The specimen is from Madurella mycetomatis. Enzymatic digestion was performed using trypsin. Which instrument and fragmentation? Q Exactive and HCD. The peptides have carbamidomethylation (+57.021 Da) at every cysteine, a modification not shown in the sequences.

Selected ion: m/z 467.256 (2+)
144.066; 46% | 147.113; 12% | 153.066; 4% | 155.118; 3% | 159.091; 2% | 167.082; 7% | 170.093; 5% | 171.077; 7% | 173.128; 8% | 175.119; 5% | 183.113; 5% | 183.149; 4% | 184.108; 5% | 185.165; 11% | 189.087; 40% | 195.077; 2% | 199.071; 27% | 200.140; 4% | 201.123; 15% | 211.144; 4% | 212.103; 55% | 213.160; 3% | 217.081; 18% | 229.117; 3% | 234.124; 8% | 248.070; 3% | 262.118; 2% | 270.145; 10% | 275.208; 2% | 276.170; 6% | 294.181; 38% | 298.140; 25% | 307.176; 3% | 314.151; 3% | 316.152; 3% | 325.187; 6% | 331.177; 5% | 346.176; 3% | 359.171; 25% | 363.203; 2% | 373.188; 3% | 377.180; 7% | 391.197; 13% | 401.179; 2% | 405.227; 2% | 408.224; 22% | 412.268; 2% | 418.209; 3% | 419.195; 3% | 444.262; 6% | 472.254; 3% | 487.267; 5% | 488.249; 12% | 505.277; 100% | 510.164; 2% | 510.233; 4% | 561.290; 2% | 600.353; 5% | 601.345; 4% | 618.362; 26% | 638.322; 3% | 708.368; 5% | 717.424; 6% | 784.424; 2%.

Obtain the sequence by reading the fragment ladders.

For the precursor at m/z 467.256 in charge state 2+, the neutral mass is 932.497 Da.

Stepping through the y ions from the C-terminus, beginning from water plus a proton (19.018):
y1 147.113: +128.095 = K
y2 294.181: +147.068 = F
y3 408.224: +114.043 = N
y4 505.277: +97.053 = P
y5 618.362: +113.085 = L/I
y6 717.424: +99.062 = V
Step from the final y ion to the whole peptide (MH+): 216.08 = a gap that fits D + T, or E + S (order open)

Stepping through the b ions from the N-terminus, beginning from a proton (1.007):
b2 217.081: +216.074 = a gap that fits D + T, or E + S (order open)
b3 316.152: +99.071 = V

The steps fix <216.074>VLPNFK, where a mass stands for residues that they leave open. Mass does not tell L from I, so L stands for either.

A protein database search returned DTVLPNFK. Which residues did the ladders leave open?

216.074: DT, 216.075 by calculation
The whole peptide comes to 932.497 Da, against 932.497 measured.

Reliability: 99%
Marked peaks:
147.113,y1
173.128,int. TV-28
183.113,int. TV-18
183.149,int. LP-28
184.108,int. PN-28
185.165,int. VL-28
189.087,a2
199.071,b2-18
201.123,int. TV
211.144,int. LP
212.103,int. PN
213.160,int. VL
217.081,b2
234.124,int. NF-28
262.118,int. NF
276.170,y2-18
294.181,y2
298.140,b3-18
316.152,b3
325.187,int. LPN
359.171,int. PNF
391.197,y3-17
408.224,y3
472.254,int. LPNF
487.267,y4-18
488.249,y4-17
505.277,y4
618.362,y5
717.424,y6